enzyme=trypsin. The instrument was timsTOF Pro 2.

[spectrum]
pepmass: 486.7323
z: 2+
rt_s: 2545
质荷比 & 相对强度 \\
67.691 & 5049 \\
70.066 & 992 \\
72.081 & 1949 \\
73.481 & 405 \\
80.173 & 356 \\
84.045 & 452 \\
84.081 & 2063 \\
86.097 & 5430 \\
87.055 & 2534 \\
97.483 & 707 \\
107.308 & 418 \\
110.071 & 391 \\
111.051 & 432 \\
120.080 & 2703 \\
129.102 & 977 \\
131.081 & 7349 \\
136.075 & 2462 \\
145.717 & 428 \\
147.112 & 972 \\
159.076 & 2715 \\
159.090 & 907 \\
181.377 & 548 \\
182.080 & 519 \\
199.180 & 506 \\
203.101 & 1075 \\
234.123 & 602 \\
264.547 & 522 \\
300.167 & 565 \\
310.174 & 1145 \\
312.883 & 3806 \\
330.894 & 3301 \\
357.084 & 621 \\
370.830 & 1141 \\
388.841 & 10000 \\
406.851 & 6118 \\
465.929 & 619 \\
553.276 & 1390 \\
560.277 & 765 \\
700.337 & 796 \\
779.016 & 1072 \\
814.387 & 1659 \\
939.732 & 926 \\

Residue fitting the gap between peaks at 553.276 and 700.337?
The gap equals 147.061 and corresponds to phenylalanine (F), which has a residue mass of 147.068.

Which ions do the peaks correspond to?
147.11  y1 +K
310.17  y2 +Y
553.28  y4 +GW
700.34  y5 +F
814.39  y6 +N
159.08  b2 +SA
129.10  y1-H2O
131.08  a2
84.08  immonium K-NH3
87.06  immonium N
120.08  immonium F
136.08  immonium Y
159.09  immonium W

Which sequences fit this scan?
SANFGWYK
Certainty: near certain
Could also be: none close

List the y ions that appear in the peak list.
y1, y2, y4, y5 and y6.

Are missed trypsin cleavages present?
The peptide contains none.